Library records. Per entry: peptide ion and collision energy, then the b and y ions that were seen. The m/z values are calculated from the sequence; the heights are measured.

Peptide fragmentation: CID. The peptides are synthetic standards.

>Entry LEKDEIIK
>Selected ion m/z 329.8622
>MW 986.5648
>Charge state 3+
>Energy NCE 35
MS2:
147.113	9 y1
187.144	3 y3++
243.134	24 b2
251.665	5 y4++
260.197	25 y2
308.153	11 b5++
309.179	3 y5++
364.695	19 b6++
373.281	68 y3
421.237	3 b7++
437.748	100 y7++
486.256	3 b4
502.324	5 y4
615.298	5 b5
617.350	7 y5
728.383	3 b6

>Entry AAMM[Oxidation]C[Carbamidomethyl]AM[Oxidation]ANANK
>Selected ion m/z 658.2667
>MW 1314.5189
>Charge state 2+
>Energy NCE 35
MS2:
261.156	14 y2
274.122	6 b3
332.193	18 y3
421.157	16 b4
446.236	30 y4
517.273	31 y5
521.709	55 y9++
581.188	16 b5
587.230	100 y10++
622.748	11 y11++
652.225	1 b6
664.308	6 y6
735.345	38 y7
799.261	25 b7
870.298	24 b8
895.376	59 y8
984.341	22 b9
1042.411	21 y9
1055.378	25 b10
1169.421	14 b11
1173.452	4 y10

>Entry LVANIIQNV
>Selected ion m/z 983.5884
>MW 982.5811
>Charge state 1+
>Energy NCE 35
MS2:
284.197	2 b3
360.188	10 y3
398.240	12 b4
473.272	24 y4
511.324	58 b5
586.356	5 y5
624.408	81 b6
700.399	17 y6
752.466	90 b7
771.436	31 y7
866.509	100 b8

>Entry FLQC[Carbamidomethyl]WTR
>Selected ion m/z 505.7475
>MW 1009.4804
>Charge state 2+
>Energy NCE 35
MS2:
175.119	5 y1
261.160	30 b2
276.167	11 y2
375.671	52 y5++
389.218	15 b3
432.213	11 y6++
462.246	16 y3
549.249	5 b4
622.277	52 y4
735.328	4 b5
750.335	100 y5
836.376	6 b6
863.419	4 y6